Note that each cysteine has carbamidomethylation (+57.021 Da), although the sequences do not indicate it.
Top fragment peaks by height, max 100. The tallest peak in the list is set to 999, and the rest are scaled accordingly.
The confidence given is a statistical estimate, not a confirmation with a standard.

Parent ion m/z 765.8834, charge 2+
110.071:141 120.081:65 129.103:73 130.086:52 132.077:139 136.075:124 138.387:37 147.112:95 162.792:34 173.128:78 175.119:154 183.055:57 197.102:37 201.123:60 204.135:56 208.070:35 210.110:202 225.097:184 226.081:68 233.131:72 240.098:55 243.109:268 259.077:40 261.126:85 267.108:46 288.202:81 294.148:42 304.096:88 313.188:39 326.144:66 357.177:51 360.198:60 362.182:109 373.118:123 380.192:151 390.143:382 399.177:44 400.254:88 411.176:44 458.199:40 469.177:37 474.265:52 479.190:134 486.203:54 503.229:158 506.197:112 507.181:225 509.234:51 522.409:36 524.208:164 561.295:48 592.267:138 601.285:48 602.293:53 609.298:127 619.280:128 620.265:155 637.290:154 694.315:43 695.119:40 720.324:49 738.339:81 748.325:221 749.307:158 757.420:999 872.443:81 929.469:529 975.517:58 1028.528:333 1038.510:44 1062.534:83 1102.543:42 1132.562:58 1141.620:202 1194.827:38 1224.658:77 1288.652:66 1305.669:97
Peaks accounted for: 175.119 y1; 288.202 y2; 474.265 y4; 561.295 y5; 757.420 y7; 872.443 y8; 929.469 y9; 1028.528 y10; 1141.620 y11; 1288.652 y12; 243.109 b2; 390.143 b3; 503.229 b4; 602.293 b5; 1224.658 y12-CH4SO; 225.097 b2-H2O; 226.081 b2-NH3; 326.144 b3-CH4SO; 373.118 b3-NH3; 486.203 b4-NH3; 233.131 internal-M[Oxidation]L-CO; 261.126 internal-M[Oxidation]L
Best match: NQM[Oxidation]LVGDPVSGEIR, probability 99%
Chemical formula: C63H107N19O23S
Precursor mass error: +0.9 ppm
Explained intensity: 47%
Precursor neutral mass: 1529.752 Da
Specificity: one end was not made by the enzyme
Order taken from the database: N1-Q2, P8-V9, G11-E12

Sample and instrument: The protein sample was treated with trypsin for digestion. The mass spectrometer used was Q Exactive, with HCD as the fragmentation method.